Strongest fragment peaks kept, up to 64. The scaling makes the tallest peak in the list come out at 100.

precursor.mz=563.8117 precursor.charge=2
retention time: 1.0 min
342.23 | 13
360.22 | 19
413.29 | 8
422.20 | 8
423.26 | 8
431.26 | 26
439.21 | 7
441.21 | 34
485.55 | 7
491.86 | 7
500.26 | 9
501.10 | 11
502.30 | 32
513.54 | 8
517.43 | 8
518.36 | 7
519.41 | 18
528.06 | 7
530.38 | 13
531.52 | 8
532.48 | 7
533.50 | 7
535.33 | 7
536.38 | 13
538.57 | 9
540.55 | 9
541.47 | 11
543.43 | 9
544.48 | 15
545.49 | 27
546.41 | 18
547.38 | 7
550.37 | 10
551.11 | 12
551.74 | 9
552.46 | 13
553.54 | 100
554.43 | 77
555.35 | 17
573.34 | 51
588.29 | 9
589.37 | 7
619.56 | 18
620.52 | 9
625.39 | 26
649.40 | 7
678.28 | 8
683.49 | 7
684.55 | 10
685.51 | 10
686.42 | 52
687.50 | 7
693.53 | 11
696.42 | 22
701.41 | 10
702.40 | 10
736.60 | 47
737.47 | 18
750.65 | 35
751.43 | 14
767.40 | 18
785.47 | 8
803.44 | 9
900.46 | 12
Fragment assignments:
- 360.22: y3
- 431.26: y4
- 502.30: y5
- 573.34: y6
- 686.42: y7
- 785.47: y8
- 900.46: y9
- 342.23: b3
- 441.21: b4
- 625.39: b6
- 696.42: b7
- 767.40: b8
- 423.26: b4-H2O
- 536.38: b5-H2O
- 413.29: a4 or y4-H2O
- 687.50: y7 isotope
Putative peptide: [Acetyl]-LADVLAAANAR
Match confidence: fairly confident
PTMs: acetylation on the N-terminus; Precursor mass error: -4.8 ppm; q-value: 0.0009; Neutral mass: 1125.609 Da; Order taken from the database: L1-A2, N9-R11

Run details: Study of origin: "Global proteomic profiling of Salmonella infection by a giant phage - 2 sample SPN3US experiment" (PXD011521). Protein cleavage by trypsin. Instrument = LTQ Orbitrap Velos. Fragment m/z values are accurate only to about 0.5.